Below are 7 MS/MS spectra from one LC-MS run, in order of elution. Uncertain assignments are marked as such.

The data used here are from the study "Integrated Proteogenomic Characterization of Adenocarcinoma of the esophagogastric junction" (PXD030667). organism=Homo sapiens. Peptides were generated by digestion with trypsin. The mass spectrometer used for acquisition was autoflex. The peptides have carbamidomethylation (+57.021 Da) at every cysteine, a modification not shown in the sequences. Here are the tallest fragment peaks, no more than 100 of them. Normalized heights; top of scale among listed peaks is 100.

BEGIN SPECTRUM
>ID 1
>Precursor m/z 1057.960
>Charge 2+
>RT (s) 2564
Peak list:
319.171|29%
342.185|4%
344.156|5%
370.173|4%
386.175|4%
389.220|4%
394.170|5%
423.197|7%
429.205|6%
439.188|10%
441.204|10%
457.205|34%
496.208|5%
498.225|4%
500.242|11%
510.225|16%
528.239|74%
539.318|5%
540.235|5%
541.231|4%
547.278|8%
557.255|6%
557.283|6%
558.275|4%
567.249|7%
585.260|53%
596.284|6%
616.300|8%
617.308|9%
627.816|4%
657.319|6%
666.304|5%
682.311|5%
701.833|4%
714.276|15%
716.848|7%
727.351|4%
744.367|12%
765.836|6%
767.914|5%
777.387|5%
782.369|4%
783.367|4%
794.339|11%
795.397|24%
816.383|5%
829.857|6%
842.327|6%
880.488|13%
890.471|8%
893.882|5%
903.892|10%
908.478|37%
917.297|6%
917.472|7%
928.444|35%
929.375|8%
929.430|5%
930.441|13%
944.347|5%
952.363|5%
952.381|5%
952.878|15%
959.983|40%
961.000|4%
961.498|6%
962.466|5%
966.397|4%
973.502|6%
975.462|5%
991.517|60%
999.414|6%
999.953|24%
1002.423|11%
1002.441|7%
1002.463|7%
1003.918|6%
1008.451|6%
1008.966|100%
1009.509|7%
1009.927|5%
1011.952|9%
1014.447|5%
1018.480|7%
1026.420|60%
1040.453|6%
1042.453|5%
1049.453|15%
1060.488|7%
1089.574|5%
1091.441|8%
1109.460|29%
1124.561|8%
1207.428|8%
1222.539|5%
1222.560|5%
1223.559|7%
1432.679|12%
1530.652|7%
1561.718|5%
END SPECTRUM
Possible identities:
- SPSGGAAGPLLT[Phospho]PSQS[Phospho]LDGSR (0.98)
Theoretical neutral mass: 2113.9082 Da
Cleavages seen: 14 of 20
Assignments: y3 at 319.171, y5 at 547.278, y6 at 714.276, y7 at 842.327, y8 at 929.375, y9 at 1026.420, y10 at 1207.428, y13 at 1530.652, y13++ at 765.836, y14++ at 794.339, y15++ at 829.857, y17++ at 893.882, y20++ at 1014.447, b6 at 457.205, b7 at 528.239, b8 at 585.260, b9 at 682.311, b10 at 795.397, b11 at 908.478, y6-H3PO4 at 616.300, y7-H3PO4 at 744.367, y9-H3PO4 at 928.444, y10-H3PO4 at 1109.460, y11-H3PO4 at 1222.539, y13-H3PO4 at 1432.679, y13-H3PO4++ at 716.848, y16-H3PO4++ at 816.383, b6-H2O at 439.188, b7-H2O at 510.225, b8-H2O at 567.249, b10-H2O at 777.387, b11-H2O at 890.471, b12-H3PO4 at 991.517, a6 at 429.205, a7 at 500.242, a11 at 880.488, prec-H3PO4++ at 1008.966, prec-NH3++ at 1049.453, internal PSGGA at 370.173, internal PSGGAA at 441.204

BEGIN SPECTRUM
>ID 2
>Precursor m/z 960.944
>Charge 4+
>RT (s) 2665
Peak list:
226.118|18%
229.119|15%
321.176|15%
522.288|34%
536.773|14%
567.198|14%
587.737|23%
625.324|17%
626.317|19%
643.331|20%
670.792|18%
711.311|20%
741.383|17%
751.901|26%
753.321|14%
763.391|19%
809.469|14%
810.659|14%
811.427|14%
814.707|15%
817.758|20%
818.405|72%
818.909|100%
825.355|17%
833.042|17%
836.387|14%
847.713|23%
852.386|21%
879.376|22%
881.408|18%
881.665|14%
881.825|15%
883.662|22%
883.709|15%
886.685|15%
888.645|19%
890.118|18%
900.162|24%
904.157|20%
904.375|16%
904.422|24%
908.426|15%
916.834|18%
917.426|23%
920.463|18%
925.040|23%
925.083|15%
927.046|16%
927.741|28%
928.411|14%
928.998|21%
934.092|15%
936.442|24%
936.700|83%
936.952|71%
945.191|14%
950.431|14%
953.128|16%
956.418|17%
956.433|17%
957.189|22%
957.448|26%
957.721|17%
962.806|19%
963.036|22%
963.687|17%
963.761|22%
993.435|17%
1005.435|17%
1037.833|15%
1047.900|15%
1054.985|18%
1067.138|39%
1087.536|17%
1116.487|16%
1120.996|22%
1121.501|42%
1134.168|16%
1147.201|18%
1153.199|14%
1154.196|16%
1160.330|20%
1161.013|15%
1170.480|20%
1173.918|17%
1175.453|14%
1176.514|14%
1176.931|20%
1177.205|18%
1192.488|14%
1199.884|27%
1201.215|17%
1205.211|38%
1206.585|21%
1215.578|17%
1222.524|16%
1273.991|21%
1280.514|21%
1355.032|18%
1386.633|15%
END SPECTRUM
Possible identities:
- NIS[Phospho]AGSLGSLLGHHHGQGAESDPHVTEPLM[Oxidation]GGVPETR (0.20)
- NISAGSLGSLLGHHHGQGAES[Phospho]DPHVTEPLM[Oxidation]GGVPETR (0.15)
- NISAGS[Phospho]LGSLLGHHHGQGAESDPHVTEPLM[Oxidation]GGVPETR (0.15)
- NISAGSLGS[Phospho]LLGHHHGQGAESDPHVTEPLM[Oxidation]GGVPETR (0.10)
The doubt is over which residue is modified.
Assignments under the best match: y10++ at 536.773, y15++ at 818.405, y35+++ at 1205.211, b7-H3PO4 at 625.324, b20-H2O++ at 993.435, prec-H3PO4++++ at 936.442, prec-H2O++++ at 956.433, y15++ M+1 at 818.909, prec-H3PO4++++ M+1 at 936.700, prec-H3PO4++++ M+2 at 936.952

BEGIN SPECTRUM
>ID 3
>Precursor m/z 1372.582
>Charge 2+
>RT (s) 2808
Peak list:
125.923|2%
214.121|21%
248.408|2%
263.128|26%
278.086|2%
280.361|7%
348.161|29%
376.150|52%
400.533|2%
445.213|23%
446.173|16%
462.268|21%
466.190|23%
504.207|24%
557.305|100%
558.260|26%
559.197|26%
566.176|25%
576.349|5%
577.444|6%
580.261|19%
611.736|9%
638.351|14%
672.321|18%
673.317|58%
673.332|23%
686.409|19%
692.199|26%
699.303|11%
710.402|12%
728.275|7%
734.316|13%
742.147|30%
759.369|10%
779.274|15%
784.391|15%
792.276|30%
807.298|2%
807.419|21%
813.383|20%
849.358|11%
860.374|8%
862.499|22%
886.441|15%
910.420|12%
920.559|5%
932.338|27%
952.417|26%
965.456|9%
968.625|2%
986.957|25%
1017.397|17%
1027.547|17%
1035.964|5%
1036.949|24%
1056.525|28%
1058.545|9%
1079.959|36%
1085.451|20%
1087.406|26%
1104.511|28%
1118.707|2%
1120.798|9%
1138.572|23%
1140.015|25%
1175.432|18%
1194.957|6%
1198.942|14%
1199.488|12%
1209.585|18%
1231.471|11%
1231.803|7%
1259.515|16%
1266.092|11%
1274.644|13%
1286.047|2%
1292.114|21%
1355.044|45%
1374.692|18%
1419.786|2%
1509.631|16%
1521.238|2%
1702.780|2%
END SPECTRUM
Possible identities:
- M[Oxidation]EVLSPAS[Phospho]PGGLSDGNPS[Phospho]LSDPSTPR (0.30)
- M[Oxidation]EVLS[Phospho]PASPGGLSDGNPS[Phospho]LSDPSTPR (0.25)
- M[Oxidation]EVLSPAS[Phospho]PGGLS[Phospho]DGNPSLSDPSTPR (0.15)
- M[Oxidation]EVLS[Phospho]PASPGGLS[Phospho]DGNPSLSDPSTPR (0.10)
The doubt is over which residue is modified.
Assignments under the best match: y5 at 557.305, y6 at 672.321, y7 at 759.369, y14 at 1509.631, b3 at 376.150, b6 at 673.317, y12-H3PO4 at 1209.585, y17-NH3++ at 860.374, y21-H3PO4++ at 1035.964, b5-H2O at 558.260, b8-H3PO4 at 813.383, b9-H3PO4 at 910.420, a3 at 348.161

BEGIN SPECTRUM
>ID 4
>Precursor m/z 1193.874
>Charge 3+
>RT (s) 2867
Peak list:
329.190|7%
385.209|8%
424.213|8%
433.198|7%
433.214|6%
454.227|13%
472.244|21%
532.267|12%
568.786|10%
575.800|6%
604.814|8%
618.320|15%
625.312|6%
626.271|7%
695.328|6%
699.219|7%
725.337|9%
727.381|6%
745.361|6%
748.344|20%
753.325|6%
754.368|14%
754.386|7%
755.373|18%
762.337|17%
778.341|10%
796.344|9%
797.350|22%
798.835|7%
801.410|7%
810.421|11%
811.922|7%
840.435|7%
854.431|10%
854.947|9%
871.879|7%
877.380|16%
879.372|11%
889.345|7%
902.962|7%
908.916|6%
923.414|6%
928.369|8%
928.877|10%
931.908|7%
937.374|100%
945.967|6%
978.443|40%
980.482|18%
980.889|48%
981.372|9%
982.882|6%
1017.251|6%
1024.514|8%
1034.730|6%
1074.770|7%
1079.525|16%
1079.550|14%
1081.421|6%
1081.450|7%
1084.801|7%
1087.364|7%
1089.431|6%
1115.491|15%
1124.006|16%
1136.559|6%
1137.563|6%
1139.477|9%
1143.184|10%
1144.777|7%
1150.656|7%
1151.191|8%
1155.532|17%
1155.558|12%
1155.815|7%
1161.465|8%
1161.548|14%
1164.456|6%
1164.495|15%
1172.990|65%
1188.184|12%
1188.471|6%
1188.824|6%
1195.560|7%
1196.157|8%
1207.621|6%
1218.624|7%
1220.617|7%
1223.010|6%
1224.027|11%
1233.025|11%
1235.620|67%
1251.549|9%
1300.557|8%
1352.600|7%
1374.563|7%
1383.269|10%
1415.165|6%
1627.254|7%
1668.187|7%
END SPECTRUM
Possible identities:
- EAKPGAAEPEVGVPSSLSPSS[Phospho]PSSSWTETDVEER (0.80)
Assignments: y3 at 433.198, y4 at 532.267, y6 at 748.344, y7 at 877.380, y8 at 978.443, y9 at 1164.495, y10 at 1251.549, y10++ at 626.271, y16++ at 937.374, y17++ at 980.889, y21++ at 1172.990, y24++ at 1300.557, b8 at 754.368, b10 at 980.482, b11 at 1079.525, b12 at 1136.559, b12++ at 568.786, b13 at 1235.620, b13++ at 618.320, b17++ at 810.421, b20++ at 945.967, y13-NH3++ at 753.325, y14-H3PO4++ at 796.344, y16-H2O++ at 928.369, y16-NH3++ at 928.877, y17-H3PO4++ at 931.908, y21-H3PO4++ at 1124.006, b13-NH3 at 1218.624, b16-NH3++ at 745.361, b17-H2O++ at 801.410, a13 at 1207.621, prec-NH3+++ at 1188.184, internal EVGV at 385.209, b12 M+1 at 1137.563

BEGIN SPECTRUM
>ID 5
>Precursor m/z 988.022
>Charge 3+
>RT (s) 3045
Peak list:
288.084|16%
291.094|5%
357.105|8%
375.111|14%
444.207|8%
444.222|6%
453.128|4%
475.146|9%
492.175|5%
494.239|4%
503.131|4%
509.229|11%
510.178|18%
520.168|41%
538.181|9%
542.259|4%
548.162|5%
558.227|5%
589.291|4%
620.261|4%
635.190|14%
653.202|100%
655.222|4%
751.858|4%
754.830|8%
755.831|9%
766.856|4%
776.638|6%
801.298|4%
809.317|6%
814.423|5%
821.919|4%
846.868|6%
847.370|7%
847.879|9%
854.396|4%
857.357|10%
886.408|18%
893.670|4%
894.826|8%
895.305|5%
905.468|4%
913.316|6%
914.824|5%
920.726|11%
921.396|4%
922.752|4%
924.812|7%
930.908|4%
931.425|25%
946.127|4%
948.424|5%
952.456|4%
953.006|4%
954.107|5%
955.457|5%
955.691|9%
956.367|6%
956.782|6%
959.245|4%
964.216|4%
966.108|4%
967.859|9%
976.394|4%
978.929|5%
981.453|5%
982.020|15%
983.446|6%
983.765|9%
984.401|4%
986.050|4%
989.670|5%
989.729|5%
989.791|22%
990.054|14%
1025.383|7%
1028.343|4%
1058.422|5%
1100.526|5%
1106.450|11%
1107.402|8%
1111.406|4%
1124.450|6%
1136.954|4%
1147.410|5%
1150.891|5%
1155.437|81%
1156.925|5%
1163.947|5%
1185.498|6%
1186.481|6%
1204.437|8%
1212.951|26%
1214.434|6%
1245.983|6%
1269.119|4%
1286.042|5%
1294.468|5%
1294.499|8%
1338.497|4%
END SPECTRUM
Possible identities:
- DGDSYDPYDFS[Phospho]DTEEEMPQVHT[Phospho]PK (0.55)
- DGDSYDPYDFSDT[Phospho]EEEMPQVHT[Phospho]PK (0.35)
The doubt is over which residue is modified.
Assignments under the best match: y7 at 886.408, y8++ at 509.229, y15++ at 967.859, y16++ at 1025.383, y18++ at 1155.437, y19++ at 1212.951, y20++ at 1294.499, b3 at 288.084, b4 at 375.111, b5 at 538.181, b6 at 653.202, b8 at 913.316, b9 at 1028.343, y10-H3PO4++ at 589.291, y16-H3PO4++ at 976.394, y18-H3PO4++ at 1106.450, y19-H3PO4++ at 1163.947, y19-NH3++ at 1204.437, b4-H2O at 357.105, b5-H2O at 520.168, b6-H2O at 635.190, b8-H2O at 895.305, a5 at 510.178, prec-H2O+++ at 982.020

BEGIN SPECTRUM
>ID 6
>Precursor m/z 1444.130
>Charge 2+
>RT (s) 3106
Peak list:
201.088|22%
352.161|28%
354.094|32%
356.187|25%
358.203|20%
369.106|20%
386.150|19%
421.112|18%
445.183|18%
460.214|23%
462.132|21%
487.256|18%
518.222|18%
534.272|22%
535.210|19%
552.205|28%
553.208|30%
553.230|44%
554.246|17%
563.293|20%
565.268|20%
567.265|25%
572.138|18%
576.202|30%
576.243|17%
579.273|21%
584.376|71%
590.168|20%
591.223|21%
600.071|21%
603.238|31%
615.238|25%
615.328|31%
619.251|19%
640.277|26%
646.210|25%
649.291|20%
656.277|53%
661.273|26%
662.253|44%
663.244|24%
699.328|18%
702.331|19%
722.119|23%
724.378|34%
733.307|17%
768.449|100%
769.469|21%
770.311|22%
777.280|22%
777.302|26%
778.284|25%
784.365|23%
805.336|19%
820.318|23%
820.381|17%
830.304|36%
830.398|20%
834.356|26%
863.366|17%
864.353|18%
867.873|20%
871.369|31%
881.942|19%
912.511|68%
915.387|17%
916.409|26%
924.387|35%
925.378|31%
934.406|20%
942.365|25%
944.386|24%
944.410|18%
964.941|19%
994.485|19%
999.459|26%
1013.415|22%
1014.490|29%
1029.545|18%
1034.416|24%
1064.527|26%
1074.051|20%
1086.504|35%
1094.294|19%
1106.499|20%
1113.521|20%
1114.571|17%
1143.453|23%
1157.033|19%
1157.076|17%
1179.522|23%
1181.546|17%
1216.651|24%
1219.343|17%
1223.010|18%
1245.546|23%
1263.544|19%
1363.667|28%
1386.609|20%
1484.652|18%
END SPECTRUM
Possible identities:
- MQNNSSPSIS[Phospho]PNTSFTSDGSPSPLGGIK (0.30)
- MQNNSSPSISPNTS[Phospho]FTSDGSPSPLGGIK (0.25)
- MQNNSSPSISPNTSFT[Phospho]SDGSPSPLGGIK (0.20)
- MQNNSSPSISPNT[Phospho]SFTSDGSPSPLGGIK (0.10)
The doubt is over which residue is modified.
Assignments under the best match: y6 at 584.376, y8 at 768.449, y10 at 912.511, y12 at 1114.571, y19++ at 964.941, y22++ at 1113.521, y23++ at 1157.033, b6 at 662.253, y22-H3PO4++ at 1064.527

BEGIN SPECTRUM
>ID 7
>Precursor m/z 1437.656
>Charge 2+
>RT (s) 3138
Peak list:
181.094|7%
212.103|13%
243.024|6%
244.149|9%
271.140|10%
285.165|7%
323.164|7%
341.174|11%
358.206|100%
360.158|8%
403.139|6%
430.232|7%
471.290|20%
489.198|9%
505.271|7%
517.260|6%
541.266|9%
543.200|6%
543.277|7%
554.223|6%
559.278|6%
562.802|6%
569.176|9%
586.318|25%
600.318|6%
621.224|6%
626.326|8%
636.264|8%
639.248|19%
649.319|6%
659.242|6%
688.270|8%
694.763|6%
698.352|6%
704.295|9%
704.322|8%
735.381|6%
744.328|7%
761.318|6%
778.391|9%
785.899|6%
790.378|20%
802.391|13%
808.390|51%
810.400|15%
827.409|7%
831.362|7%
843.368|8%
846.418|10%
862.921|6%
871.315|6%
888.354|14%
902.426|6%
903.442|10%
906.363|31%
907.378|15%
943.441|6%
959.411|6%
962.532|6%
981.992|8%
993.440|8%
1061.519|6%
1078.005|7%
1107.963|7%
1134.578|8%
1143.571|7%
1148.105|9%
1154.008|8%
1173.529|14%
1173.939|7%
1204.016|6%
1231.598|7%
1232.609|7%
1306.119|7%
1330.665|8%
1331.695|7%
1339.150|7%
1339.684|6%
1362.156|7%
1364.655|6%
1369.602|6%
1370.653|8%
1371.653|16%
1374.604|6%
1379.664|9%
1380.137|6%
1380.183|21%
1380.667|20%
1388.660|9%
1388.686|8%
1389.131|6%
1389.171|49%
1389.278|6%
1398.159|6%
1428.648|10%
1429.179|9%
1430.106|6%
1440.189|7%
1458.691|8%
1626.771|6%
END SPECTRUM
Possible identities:
- EVS[Phospho]SRPST[Phospho]PGLSVVSGISATSEDIPNK (0.15)
- EVSS[Phospho]RPST[Phospho]PGLSVVSGISATSEDIPNK (0.10)
- EVS[Phospho]SRPS[Phospho]TPGLSVVSGISATSEDIPNK (0.10)
- EVSSRPS[Phospho]T[Phospho]PGLSVVSGISATSEDIPNK (0.10)
The doubt is over which residue is modified.
Assignments under the best match: y3 at 358.206, y4 at 471.290, y5 at 586.318, y7 at 802.391, y8 at 903.442, y10 at 1061.519, y12 at 1231.598, b5 at 639.248, b5-H3PO4 at 541.266, b8-H3PO4 at 906.363, b11-H3PO4 at 1173.529, b14-H3PO4 at 1458.691, prec-H3PO4++ at 1388.686, prec-H2O++ at 1428.648, y12 M+1 at 1232.609